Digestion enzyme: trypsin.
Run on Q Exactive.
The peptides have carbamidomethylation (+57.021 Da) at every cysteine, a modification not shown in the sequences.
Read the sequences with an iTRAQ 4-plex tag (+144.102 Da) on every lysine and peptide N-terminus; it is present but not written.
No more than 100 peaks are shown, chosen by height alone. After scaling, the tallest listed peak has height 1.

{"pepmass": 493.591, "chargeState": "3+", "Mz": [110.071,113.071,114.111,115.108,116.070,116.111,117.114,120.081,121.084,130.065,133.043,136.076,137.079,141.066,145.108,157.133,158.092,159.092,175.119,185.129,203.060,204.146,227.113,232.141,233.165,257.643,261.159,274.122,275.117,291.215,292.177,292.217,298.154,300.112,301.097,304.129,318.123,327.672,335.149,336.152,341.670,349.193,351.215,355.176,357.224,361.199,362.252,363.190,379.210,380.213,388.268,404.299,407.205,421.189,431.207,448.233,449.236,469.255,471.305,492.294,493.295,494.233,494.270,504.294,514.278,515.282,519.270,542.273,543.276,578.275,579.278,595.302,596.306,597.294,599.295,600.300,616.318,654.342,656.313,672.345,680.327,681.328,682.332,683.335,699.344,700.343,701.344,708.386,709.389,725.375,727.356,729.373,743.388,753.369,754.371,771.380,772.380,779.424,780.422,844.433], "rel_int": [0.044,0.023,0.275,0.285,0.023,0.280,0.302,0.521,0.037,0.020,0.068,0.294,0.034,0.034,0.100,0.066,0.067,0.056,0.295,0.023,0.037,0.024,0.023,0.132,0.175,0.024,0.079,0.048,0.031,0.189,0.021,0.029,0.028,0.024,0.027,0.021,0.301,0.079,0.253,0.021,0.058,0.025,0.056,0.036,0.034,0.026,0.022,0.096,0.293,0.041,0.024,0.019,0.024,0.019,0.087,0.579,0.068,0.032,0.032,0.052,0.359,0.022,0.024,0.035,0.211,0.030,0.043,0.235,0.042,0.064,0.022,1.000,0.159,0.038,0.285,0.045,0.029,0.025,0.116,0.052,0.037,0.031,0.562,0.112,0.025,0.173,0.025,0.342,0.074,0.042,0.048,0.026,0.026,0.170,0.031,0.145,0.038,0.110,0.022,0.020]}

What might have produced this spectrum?
SFYGTALFLCR
Certainty: 0.99
Alternatives: n/a

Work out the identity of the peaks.
m/z 114.111: tag reporter
m/z 115.108: tag reporter
m/z 116.111: tag reporter
m/z 117.114: tag reporter
m/z 120.081: immonium F
m/z 121.084: immonium F M+1
m/z 133.043: immonium C(cam)
m/z 136.076: immonium Y
m/z 137.079: immonium Y M+1
m/z 145.108: whole tag
m/z 157.133: int(AL-CO)
m/z 158.092: y1-NH3
m/z 175.119: y1
m/z 185.129: int(AL)
m/z 204.146: a1
m/z 232.141: b1
m/z 233.165: int(LF-CO)
m/z 261.159: int(LF)
m/z 274.122: int(LC)
m/z 298.154: y4++
m/z 318.123: y2-NH3
m/z 335.149: y2
m/z 336.152: y2 M+1
m/z 351.215: a2
m/z 361.199: b2-H2O
m/z 379.210: b2
m/z 380.213: b2 M+1
m/z 421.189: int(FLC)
m/z 431.207: y3-NH3
m/z 448.233: y3
m/z 449.236: y3 M+1
m/z 469.255: y8++
m/z 514.278: a3
m/z 515.282: a3 M+1
m/z 542.273: b3
m/z 543.276: b3 M+1
m/z 578.275: y4-NH3
m/z 579.278: y4-NH3 M+1
m/z 595.302: y4
m/z 596.306: y4 M+1
m/z 599.295: b4
m/z 600.300: b4 M+1
m/z 672.345: a5
m/z 682.332: b5-H2O
m/z 683.335: b5-H2O M+1
m/z 700.343: b5
m/z 701.344: b5 M+1
m/z 708.386: y5
m/z 709.389: y5 M+1
m/z 743.388: a6
m/z 753.369: b6-H2O
m/z 754.371: b6-H2O M+1
m/z 771.380: b6
m/z 772.380: b6 M+1
m/z 779.424: y6
m/z 780.422: y6 M+1

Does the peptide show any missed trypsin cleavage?
There are none.

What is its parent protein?
Fatty acid synthase (Fasn, P19096), residues 1388 to 1398.